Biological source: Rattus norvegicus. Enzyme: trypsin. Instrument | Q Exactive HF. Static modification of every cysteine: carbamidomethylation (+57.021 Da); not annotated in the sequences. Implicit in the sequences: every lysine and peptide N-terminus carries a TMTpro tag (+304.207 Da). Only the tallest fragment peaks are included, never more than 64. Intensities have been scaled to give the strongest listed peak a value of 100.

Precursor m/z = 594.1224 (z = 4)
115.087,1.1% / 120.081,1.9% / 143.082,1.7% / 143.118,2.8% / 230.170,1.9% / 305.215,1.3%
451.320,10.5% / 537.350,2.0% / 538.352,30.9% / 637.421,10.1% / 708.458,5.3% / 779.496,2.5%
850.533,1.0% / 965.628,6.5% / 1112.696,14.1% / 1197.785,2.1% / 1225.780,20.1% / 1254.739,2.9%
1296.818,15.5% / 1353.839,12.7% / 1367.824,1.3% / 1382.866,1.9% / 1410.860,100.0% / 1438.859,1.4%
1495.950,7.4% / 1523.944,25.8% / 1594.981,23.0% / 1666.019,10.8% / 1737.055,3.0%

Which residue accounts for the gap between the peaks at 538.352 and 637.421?
Gap 99.069: valine (V), residue mass 99.068.

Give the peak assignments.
{"y1+ +K": 451.32, "y2+ +S": 538.35, "y3+ +V": 637.42, "y4+ +A": 708.46, "y5+ +A": 779.50, "y6+ +A": 850.53, "b3+ +LKD": 965.63, "b4+ +F": 1112.70, "b5+ +L": 1225.78, "b6+ +A": 1296.82, "b7+ +G": 1353.84, "b8+ +G": 1410.86, "b9+ +I": 1523.94, "b10+ +A": 1594.98, "b11+ +A": 1666.02, "b12+ +A": 1737.06, "a5+": 1197.79, "a8+": 1382.87, "a9+": 1495.95, "internal-AA-CO": 115.09, "internal-AA": 143.08, "immonium F": 120.08, "intact tag": 305.22}

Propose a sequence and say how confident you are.
LKDFLAGGIAAAVSK (99%)

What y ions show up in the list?
y1, y2, y3, y4, y5 and y6.

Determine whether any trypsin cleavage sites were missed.
Yes, 1: after K2.

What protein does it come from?
ADP/ATP translocase 1 (Slc25a4, Q05962), residues 9 to 23.

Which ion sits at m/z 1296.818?
The peak at m/z 1296.818 is the ion b6+, which here means the first 6 residues (LKDFLA), charge 1+.